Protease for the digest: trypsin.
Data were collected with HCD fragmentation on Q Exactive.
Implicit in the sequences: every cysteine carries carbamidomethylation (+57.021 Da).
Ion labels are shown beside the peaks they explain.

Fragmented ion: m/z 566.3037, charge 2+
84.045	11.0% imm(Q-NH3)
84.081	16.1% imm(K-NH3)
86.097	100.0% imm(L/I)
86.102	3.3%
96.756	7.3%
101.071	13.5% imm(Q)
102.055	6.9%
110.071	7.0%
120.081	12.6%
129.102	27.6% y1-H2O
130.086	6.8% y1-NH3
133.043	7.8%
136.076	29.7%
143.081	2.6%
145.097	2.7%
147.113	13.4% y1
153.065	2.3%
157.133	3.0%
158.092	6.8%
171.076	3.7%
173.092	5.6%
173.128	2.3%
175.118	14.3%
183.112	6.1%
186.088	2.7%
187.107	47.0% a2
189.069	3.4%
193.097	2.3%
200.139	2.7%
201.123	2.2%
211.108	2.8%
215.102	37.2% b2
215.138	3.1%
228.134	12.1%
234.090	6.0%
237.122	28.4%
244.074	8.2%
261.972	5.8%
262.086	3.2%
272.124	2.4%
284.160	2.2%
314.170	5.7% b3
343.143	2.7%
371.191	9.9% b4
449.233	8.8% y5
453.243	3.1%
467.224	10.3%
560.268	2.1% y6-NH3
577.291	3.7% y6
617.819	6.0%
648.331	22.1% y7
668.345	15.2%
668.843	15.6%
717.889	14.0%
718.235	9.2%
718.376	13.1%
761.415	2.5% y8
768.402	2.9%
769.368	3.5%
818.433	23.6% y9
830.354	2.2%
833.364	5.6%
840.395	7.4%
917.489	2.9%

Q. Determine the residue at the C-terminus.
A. Lysine [K].

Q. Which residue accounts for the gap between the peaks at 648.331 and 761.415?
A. The peaks are 113.084 apart, matching leucine or isoleucine (L/I) with residue mass 113.084.

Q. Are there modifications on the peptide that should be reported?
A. No, none to report.

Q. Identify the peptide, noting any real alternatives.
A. DVVGIAQTGSGK (near certain)

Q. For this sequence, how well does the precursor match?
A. The theoretical value, m/z 566.3039, yields a relative error of -0.3 ppm.

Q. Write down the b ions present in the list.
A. b2, b3 and b4.

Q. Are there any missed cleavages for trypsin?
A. Missed sites: 0.